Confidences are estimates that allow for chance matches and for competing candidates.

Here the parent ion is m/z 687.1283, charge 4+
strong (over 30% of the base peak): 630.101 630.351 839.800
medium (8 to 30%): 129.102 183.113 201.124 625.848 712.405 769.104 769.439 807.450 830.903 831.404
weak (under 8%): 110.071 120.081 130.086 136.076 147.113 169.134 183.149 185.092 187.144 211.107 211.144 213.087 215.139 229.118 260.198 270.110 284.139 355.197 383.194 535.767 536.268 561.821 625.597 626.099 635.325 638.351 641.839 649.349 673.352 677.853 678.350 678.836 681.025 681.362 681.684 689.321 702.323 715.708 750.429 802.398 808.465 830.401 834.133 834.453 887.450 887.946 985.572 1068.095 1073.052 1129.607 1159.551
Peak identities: 110.07 [immonium H] | 129.10 [y1-H2O] | 130.09 [y1-NH3] | 147.11 [y1] | 187.14 [y3++] | 201.12 [a2] | 211.11 [b2-H2O] | 229.12 [b2] | 260.20 [y2] | 270.11 [internal-PDG] | 383.19 [internal-PDGI] | 561.82 [y9++] | 630.10 [y22++++] | 630.35 [y22++++ isotope] | 712.41 [y18+++] | 769.10 [y20+++] | 769.44 [y20+++ isotope] | 807.45 [y21+++] | 839.80 [y22+++] | 985.57 [y8] | 1068.10 [y18++]
Candidate: EVPDGISTNTRLLNLHENQIQIIK (probable, 90%)
Calculated monoisotopic mass: 2744.4821 Da | Share of listed intensity explained: 65% | Backbone bonds with an ion: 9 of 23 | Residues whose order the peaks leave open: E1-V2, G5-I6, S7-L15, E17-Q21

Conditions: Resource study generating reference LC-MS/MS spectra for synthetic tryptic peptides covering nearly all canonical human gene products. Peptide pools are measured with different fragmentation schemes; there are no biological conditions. Sample conditions: run type: standard. Fragmentation used: HCD. The peptides are synthetic standards.